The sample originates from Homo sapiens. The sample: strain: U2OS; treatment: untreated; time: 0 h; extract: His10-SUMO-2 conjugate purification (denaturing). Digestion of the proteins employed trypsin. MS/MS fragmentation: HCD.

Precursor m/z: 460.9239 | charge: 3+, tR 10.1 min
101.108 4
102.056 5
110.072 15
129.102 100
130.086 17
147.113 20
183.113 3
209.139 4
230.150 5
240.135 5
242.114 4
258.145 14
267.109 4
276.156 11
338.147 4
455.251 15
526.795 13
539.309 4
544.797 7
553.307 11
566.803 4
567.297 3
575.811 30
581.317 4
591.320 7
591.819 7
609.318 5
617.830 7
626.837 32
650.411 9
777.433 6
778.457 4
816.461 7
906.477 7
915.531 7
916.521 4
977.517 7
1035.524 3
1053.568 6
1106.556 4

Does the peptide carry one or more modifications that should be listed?
No, nothing to report.

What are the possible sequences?
1. KAEHVARIAEEK [0.99]

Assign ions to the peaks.
147.11: y(1)
276.16: y(2)
816.46: y(7)
915.53: y(8)
526.80: y(9)^2+
591.32: y(10)^2+
626.84: y(11)^2+
553.31: b(10)^2+
617.83: b(11)^2+
129.10: y(1)-18
130.09: y(1)-17
258.15: y(2)-18
183.11: b(2)-17
544.80: b(10)-17^2+
609.32: b(11)-17^2+
101.11: a(1)
455.25: precursor-17^3+
267.11: EH internal
338.15: AEH internal
102.06: immonium E
110.07: immonium H
591.82: y(10)^2+ M+1